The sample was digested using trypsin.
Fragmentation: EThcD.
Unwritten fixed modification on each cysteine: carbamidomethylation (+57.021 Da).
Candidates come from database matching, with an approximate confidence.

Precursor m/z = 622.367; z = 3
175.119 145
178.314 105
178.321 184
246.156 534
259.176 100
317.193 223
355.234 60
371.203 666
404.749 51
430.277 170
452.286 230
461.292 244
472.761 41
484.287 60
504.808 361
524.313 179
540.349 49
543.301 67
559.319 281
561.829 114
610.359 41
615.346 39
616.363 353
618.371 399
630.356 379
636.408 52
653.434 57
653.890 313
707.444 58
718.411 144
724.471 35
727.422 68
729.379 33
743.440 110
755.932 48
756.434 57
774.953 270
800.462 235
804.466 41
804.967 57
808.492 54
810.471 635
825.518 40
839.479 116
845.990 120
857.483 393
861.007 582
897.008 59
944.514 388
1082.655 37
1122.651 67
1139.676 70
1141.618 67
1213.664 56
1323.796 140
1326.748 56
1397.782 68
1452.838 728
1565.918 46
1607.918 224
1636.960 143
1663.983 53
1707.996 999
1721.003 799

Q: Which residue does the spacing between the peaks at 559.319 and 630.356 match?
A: gap=71.037; residue=alanine (A); residue mass=71.037

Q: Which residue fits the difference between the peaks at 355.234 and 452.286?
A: Measured gap 97.052 versus residue mass 97.053: a match to proline (P).

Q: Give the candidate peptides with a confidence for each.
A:
1) QLLPAIATLSGGLAELAAR (99%)

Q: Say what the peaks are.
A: 175.119 y1; 246.156 y2; 259.176 c2; 317.193 y3; 355.234 b3; 430.277 y4; 452.286 b4; 472.761 y10²⁺; 540.349 c5; 543.301 z5; 559.319 y5; 615.346 y13²⁺; 616.363 parent-H2O³⁺; 630.356 y6; 636.408 b6; 653.434 c6; 707.444 b7; 724.471 c7; 727.422 z7; 743.440 y7; 755.932 y16²⁺; 756.434 y16²⁺+i; 800.462 y8; 804.466 z17²⁺; 804.967 z17²⁺+i; 808.492 b8; 825.518 c8; 839.479 y9-H2O; 857.483 y9; 861.007 z18²⁺; 944.514 y10; 1082.655 c11; 1122.651 b12; 1139.676 c12; 1141.618 y12-NH3; 1213.664 z13; 1323.796 c14; 1326.748 z14; 1397.782 z15; 1452.838 c15; 1565.918 c16; 1607.918 z17; 1636.960 c17; 1707.996 c18; 1721.003 z18

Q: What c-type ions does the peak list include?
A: c2, c5, c6, c7, c8, c11, c12, c14, c15, c16, c17 and c18.

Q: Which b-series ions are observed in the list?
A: b3, b4, b6, b7, b8 and b12.

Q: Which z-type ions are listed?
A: z5, z7, z13, z14, z15, z17 and z18.